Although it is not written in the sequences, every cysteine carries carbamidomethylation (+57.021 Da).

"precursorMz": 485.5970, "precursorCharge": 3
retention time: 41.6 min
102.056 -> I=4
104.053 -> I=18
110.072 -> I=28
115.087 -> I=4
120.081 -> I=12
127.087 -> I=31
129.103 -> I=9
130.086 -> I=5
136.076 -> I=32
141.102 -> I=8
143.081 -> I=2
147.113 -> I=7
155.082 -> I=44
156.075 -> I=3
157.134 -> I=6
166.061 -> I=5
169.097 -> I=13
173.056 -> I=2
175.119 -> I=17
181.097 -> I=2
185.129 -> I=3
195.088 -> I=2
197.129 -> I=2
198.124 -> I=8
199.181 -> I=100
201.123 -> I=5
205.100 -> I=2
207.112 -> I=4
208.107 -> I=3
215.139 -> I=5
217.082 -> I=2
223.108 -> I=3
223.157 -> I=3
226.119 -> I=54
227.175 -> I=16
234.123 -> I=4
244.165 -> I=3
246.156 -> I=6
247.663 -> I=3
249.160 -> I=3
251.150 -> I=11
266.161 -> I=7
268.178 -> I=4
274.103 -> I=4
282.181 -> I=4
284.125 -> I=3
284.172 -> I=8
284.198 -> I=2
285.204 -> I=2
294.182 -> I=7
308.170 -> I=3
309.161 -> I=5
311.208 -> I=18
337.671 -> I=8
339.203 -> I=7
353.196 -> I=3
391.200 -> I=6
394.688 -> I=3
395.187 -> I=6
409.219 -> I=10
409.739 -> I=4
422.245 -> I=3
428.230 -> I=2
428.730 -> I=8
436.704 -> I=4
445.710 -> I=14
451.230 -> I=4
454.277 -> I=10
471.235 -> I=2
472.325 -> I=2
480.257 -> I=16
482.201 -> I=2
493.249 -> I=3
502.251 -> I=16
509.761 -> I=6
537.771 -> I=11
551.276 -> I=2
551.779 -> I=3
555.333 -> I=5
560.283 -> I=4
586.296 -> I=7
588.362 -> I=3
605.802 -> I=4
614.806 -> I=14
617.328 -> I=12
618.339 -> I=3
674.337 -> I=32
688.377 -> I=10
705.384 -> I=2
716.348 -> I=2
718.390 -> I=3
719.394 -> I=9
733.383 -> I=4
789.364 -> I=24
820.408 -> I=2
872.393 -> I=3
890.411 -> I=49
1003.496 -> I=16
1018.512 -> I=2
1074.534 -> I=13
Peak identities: 175.12 y1 | 246.16 y2 | 409.22 y3 | 480.26 y4 | 309.16 y5^2 | 674.34 y6 | 337.67 y6^2 | 789.36 y7 | 395.19 y7^2 | 890.41 y8 | 445.71 y8^2 | 1003.50 y9 | 502.25 y9^2 | 1074.53 y10 | 537.77 y10^2 | 586.30 y11^2 | 391.20 y11^3 | 614.81 y12^2 | 227.18 b2 | 284.20 b3 | 872.39 y8-H2O | 436.70 y8-H2O^2 | 493.25 y9-H2O^2 | 605.80 y12-H2O^2 | 199.18 a2 | 127.09 int GP-CO | 141.10 int PA-CO | 155.08 int GP | 157.13 int AL-CO | 169.10 int PA | 173.06 int DG | 185.13 int AL | 195.09 int GH | 197.13 int LT-H2O | 215.14 int LT | 217.08 int TD | 226.12 int GPA | 274.10 int TDG | 282.18 int PAL | 339.20 int IGPA | 110.07 imm. H | 136.08 imm. Y
Ranking:
- LIGPALTDGHAYAR [firm, 99%]
Modifications: none
Matched intensity: 69%
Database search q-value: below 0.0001
Precursor neutral mass: 1453.769 Da

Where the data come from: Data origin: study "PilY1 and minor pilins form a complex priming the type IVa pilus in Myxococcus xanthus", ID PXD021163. Derived from Myxococcus xanthus DK 1622. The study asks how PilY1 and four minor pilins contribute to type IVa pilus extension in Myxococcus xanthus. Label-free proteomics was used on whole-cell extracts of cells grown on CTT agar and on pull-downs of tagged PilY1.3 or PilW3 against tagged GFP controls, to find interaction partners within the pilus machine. Sample details: strain: DK1622 derivative. The proteins underwent trypsin digestion. Acquisition was done on Q Exactive.